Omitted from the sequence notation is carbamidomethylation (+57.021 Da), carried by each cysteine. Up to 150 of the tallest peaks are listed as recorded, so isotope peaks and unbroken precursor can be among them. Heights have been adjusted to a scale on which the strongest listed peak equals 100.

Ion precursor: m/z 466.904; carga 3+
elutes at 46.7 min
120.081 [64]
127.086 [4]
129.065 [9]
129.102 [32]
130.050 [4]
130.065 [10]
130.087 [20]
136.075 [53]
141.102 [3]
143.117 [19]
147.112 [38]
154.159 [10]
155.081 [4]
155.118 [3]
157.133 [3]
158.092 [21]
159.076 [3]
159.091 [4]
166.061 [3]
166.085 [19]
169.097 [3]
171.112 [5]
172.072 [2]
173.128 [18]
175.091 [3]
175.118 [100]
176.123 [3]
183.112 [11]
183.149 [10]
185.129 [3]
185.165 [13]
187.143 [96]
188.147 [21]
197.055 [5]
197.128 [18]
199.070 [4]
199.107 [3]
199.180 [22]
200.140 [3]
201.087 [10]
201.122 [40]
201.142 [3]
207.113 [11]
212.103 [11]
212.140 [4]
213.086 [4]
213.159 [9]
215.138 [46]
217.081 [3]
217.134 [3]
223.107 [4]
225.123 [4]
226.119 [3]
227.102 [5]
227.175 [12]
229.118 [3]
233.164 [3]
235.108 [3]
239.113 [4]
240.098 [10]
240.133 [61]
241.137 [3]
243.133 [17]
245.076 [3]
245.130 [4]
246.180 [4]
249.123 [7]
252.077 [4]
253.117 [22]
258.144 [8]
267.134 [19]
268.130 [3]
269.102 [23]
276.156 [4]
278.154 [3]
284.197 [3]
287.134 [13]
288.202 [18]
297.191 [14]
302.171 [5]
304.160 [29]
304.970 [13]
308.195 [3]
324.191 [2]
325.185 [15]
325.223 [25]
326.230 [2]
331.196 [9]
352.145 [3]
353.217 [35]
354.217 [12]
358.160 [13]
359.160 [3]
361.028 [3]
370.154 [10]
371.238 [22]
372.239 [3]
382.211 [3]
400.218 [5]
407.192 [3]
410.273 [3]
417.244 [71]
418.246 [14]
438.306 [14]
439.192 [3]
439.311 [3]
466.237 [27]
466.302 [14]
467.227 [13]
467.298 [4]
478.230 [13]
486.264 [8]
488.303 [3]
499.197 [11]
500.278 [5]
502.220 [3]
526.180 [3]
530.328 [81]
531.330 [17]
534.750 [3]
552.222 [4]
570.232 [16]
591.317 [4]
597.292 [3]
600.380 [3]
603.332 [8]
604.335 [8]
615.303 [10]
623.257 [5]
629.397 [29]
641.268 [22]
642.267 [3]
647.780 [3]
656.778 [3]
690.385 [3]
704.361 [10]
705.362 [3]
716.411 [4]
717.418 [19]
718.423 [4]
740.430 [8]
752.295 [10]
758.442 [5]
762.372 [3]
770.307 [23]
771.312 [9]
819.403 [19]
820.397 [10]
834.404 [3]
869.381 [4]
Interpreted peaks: 175.118 y1; 304.160 y2; 417.244 y3; 530.328 y4; 629.397 y5; 758.442 y6; 269.102 b2; 370.154 b3; 499.197 b4; 570.232 b5; 641.268 b6; 770.307 b7; 869.381 b8; 158.092 y1-NH3; 287.134 y2-NH3; 400.218 y3-NH3; 740.430 y6-H2O; 352.145 b3-H2O; 552.222 b5-H2O; 623.257 b6-H2O; 752.295 b7-H2O; 439.192 internal HTEA; 176.123 y1 iso1; 418.246 y3 iso1; 531.330 y4 iso1; 642.267 b6 iso1; 771.312 b7 iso1
Sequence: MHTEAAEVLLER (confident, 99%)
Matched intensity: 29%
Bonds covered: 10 of 11
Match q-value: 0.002
Measured neutral mass: 1397.690 Da
Cleavage: one end was not made by the enzyme

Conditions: Material from Mus musculus was analysed. Conditions of this sample: material: male germ cells; fraction: fraction 1. Proteins were subjected to digestion with trypsin. Run on Q Exactive HF, fragmented with HCD.